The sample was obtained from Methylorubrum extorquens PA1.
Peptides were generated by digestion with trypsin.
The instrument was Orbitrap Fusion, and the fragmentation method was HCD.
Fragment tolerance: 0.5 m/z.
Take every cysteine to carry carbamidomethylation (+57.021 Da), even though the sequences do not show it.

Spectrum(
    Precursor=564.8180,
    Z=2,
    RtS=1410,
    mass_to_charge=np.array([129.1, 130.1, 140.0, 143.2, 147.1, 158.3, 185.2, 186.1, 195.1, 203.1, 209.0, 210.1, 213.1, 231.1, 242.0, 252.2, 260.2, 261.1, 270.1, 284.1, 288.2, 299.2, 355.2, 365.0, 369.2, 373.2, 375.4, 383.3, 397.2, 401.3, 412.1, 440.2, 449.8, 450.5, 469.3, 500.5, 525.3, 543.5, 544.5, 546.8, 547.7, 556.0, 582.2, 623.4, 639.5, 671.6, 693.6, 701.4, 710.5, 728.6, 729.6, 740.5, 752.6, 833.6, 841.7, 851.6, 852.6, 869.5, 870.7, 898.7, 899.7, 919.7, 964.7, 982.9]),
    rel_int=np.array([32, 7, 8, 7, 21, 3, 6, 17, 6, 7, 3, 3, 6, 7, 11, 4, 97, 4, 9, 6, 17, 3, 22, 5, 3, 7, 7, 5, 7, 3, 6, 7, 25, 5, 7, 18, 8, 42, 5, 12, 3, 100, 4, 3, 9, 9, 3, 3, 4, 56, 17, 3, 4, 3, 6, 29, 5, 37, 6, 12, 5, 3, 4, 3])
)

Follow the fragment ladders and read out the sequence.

At charge 2+, a precursor m/z of 564.8180 gives a neutral mass of 1127.621 Da.

Beginning at water plus a proton (19.018), read the y ions from the C-terminus:
y1 147.1: +128.1 = K/Q
y3 375.4: +228.3 = possibly D + L/I, or E + V, or M + P, or N + N
y5 543.5: +168.1 = possibly A + P
y6 671.6: +128.1 = K/Q
y7 728.6: +57.0 = G
y9 898.7: +170.1 = possibly A + V, or G + L/I
Gap from the last y ion to MH+: 229.9 = possibly D + D, or E + T, or M + V

b ladder, read from the N-terminal end, beginning with a proton (1.007):
b2 231.1: +230.1 = possibly D + D, or E + T, or M + V
b3 288.2: +57.1 = G
b4 401.3: +113.1 = L/I
b ion 869.5: +468.2 = a gap, not read here
What is left from the last b ion to MH+ less water: 241.1 = possibly K/Q + L/I

The complement of y 375.4 lies 115.3 from b 869.5: D
The complement of y 147.1 lies 113.0 from b 869.5: L/I

Combined: {230.1}GLG(K/Q){168.1}DL(K/Q). These steps give only the mass of each gap. L is written for L/I.

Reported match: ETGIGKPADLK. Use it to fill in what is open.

- ET: calculated 230.090, observed 230.1
- PA: calculated 168.090, observed 168.1
Its calculated mass is 1127.619 Da, and the precursor gives 1127.621.

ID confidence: 0.99
Explained peaks: [(147.1, "y1"), (375.4, "y3"), (543.5, "y5"), (671.6, "y6"), (728.6, "y7"), (898.7, "y9"), (449.8, "y9^2"), (500.5, "y10^2"), (231.1, "b2"), (288.2, "b3"), (401.3, "b4"), (869.5, "b9"), (129.1, "y1-H2O"), (710.5, "y7-H2O"), (213.1, "b2-H2O"), (270.1, "b3-H2O"), (383.3, "b4-H2O"), (851.6, "b9-H2O"), (964.7, "b10-H2O"), (203.1, "a2"), (373.2, "a4"), (260.2, "a3 or y2"), (556.0, "precursor-H2O^2"), (544.5, "y5+i"), (729.6, "y7+i"), (870.7, "b9+i"), (899.7, "y9+i")]